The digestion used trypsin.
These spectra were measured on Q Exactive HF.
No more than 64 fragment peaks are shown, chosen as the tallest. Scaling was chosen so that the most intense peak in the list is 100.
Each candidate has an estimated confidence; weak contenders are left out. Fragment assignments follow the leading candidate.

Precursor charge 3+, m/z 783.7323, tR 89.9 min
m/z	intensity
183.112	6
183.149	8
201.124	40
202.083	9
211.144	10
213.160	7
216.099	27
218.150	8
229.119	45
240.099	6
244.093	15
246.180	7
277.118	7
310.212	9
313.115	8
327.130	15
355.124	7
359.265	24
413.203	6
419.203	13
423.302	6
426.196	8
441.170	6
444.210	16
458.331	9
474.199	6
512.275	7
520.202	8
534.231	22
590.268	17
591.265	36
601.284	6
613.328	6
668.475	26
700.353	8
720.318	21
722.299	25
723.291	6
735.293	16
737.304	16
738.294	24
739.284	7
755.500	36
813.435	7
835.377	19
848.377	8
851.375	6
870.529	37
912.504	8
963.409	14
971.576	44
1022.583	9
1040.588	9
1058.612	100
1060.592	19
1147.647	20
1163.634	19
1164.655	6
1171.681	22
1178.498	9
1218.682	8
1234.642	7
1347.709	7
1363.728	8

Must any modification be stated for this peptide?
Nope.

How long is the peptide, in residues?
Number of residues: 21.

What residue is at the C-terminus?
It is lysine (K).

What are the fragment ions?
183.15 -> internal PL-28; 201.12 -> a2; 211.14 -> internal PL; 213.16 -> internal LV; 216.10 -> internal SQ; 229.12 -> b2; 244.09 -> internal QD; 246.18 -> y2; 277.12 -> internal FE; 310.21 -> internal PLV; 359.27 -> y3; 413.20 -> internal DSPL; 426.20 -> b4-18; 444.21 -> b4; 458.33 -> y4; 520.20 -> internal FEQD; 668.48 -> y6; 720.32 -> b6; 755.50 -> y7; 848.38 -> b7; 870.53 -> y8; 963.41 -> b8; 971.58 -> y9; 1040.59 -> y10-18; 1058.61 -> y10; 1171.68 -> y11; 1178.50 -> b10

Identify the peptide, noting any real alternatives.
1. VESQFEQDSQISTDSPLVLVK	confident